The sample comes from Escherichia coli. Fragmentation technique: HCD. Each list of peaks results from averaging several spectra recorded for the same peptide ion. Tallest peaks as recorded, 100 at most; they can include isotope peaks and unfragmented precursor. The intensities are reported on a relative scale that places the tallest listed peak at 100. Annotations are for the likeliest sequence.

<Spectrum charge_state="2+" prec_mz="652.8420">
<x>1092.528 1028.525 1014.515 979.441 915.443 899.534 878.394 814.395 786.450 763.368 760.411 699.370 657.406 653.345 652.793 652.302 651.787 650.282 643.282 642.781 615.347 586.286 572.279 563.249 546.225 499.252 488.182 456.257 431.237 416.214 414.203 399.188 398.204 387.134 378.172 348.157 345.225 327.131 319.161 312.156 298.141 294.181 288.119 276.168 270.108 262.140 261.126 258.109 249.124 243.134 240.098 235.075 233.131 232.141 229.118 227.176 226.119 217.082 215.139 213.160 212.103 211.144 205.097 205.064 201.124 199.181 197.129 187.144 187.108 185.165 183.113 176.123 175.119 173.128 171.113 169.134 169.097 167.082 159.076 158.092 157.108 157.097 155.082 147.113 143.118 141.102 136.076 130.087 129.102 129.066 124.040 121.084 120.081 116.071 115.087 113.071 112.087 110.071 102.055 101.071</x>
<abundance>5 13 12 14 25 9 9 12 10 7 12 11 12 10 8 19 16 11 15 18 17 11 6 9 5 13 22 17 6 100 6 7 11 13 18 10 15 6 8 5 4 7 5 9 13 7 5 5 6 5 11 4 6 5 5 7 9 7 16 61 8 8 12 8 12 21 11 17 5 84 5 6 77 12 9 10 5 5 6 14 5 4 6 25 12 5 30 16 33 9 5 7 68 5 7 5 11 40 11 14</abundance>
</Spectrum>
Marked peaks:
129.10 y1-18
130.09 y1-17
147.11 y1
185.17 a2
213.16 b2
262.14 y2
270.11 internal PGD
319.16 y3
348.16 internal LSM[Oxidation]
398.20 y4-18
399.19 y4-17
416.21 y4
499.25 y5-64
546.23 y5-17
563.25 y5
586.29 y6-64
650.28 y6
699.37 y7-64
763.37 y7
814.40 y8-64
878.39 y8
915.44 y9-64
979.44 y9
1028.53 y10-64
1092.53 y10
Rank 1: VLITDLSM[Oxidation]PGDK (near certain, 99%)
Modifications: oxidation on M8; Formula: C56H97N13O20S; Monoisotopic mass: 1303.6694 Da; Backbone bonds with an ion: 10 of 11; Organism: Escherichia coli